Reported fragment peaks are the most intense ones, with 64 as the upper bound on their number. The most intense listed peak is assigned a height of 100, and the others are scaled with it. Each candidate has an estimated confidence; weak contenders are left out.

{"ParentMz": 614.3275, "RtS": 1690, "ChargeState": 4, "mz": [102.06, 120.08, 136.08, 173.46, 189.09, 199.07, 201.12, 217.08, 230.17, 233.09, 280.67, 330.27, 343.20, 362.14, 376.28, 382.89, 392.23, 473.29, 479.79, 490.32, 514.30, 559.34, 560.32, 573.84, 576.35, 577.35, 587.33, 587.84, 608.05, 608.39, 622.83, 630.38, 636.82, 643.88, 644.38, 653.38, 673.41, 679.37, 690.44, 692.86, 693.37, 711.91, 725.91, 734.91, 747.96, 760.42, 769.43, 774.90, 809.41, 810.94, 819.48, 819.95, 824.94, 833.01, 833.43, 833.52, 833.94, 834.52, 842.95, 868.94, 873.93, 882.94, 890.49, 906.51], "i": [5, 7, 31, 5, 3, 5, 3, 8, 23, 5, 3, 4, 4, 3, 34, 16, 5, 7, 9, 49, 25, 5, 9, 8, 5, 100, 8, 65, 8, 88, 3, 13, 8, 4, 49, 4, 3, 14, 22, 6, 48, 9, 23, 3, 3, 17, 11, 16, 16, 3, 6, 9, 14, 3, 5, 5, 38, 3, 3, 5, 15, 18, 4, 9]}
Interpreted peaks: y1 +K[TMT6plex] (376.28), y2 +N (490.32), y3 +S (577.35), y4 +L (690.44), y5 +E (819.48), y6 +S (906.51), b5^2+ (479.79), b7^2+ +S[Phospho]F (636.82), b8^2+ +L (693.37), b9^2+ +Y (774.90), b11^2+ +SE (882.94), y2-NH3 (473.29), y3-H2O (559.34), y3-NH3 (560.32), y3-NH3^2+ (280.67), y4-NH3 (673.41), b6-H3PO4^2+ (514.30), b7-H3PO4^2+ (587.84), b8-H3PO4^2+ (644.38), b9-H3PO4^2+ (725.91), b10-H3PO4^2+ (769.43), b10-H2O^2+ (809.41), b11-H3PO4^2+ (833.94), b11-H2O^2+ (873.93), b12-H3PO4^2+ (890.49), internal SE-CO (189.09), internal SE-H2O (199.07), internal LS (201.12), internal SE (217.08), imm(E) (102.06), imm(F) (120.08), imm(Y) (136.08), tag ion (230.17)
Possible identities:
#1 [TMT6plex]-EGGQK[TMT6plex]S[Phospho]FLYSELSNK[TMT6plex] (confidence 95%)
Modified residues: a TMT 6/10/11-plex tag on the N-terminus, a TMT 6/10/11-plex tag on K5, phosphorylation on S6 and a TMT 6/10/11-plex tag on K15 | Elemental formula: C98[13C]12H176N22[15N]3O35P | Monoisotopic mass: 2453.2812 Da | Mass error: -0.1 ppm | Intensity explained: 70% | Backbone bonds with an ion: 9 of 14 | Observed mass: 2453.281 Da | Stretches of unproven order: E1-K5, S6-F7

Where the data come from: The sample under study is from Homo sapiens. Sample conditions: material: sperm from semen; clinical group: normal. Cleavage enzyme: trypsin. Fragmentation was carried out by HCD, with Orbitrap Fusion as the instrument.